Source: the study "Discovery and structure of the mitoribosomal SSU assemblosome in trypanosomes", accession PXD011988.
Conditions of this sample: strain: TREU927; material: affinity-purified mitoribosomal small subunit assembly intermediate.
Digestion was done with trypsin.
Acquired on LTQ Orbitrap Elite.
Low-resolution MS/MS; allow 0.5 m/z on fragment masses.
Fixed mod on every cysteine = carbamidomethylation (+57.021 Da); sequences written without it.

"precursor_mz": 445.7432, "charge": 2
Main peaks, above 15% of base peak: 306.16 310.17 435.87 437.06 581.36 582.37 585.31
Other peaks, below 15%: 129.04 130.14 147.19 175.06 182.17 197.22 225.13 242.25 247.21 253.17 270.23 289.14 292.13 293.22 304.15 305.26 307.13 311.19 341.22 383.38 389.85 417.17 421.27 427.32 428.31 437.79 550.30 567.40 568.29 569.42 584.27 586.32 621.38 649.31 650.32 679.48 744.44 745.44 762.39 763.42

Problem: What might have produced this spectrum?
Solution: KLVEDMR - 0.99

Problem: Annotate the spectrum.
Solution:
- y2, 306.16
- y4, 550.30
- y5, 649.31
- y6, 762.39
- b5, 585.31
- y6-H2O, 744.44
- b5-H2O, 567.40
- b5-NH3, 568.29
- prec-H2O^2, 437.06
- b5-NH3 isotope, 569.42
- b5 isotope, 586.32
- y5 isotope, 650.32
- y6 isotope, 763.42